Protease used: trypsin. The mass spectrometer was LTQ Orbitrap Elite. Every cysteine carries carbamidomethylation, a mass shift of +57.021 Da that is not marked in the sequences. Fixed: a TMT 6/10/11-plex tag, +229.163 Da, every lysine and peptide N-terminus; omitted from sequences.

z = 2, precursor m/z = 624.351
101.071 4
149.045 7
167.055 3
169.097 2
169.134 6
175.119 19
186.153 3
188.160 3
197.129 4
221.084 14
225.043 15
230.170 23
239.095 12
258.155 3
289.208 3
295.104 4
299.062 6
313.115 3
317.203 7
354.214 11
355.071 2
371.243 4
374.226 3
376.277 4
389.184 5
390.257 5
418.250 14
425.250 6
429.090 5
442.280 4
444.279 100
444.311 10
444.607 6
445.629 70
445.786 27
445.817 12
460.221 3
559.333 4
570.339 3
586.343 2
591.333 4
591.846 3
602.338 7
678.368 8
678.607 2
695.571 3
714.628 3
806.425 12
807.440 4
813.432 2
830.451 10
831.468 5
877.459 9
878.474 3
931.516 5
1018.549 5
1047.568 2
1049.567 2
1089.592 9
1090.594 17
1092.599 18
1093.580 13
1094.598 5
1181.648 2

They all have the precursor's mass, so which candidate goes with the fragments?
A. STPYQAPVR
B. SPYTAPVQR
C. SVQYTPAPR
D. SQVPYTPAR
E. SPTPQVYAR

Best fit: A
Matched ions (b and y): 10 for A, 5 for B, 3 for C, 3 for D and 3 for E.

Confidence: very high, 99%
Marked peaks: Q immonium (101.071) | y1 (175.119) | whole tag (230.170) | a1 (289.208) | b1 (317.203) | y3-NH3 (354.214) | y3 (371.243) | internal PYQ (389.184) | a2 (390.257) | b2 (418.250) | y4-NH3 (425.250) | y4 (442.280) | internal PYQA (460.221) | y5 (570.339) | b4 (678.368) | b5 (806.425) | y7-NH3 (813.432) | y7 (830.451) | b6 (877.459)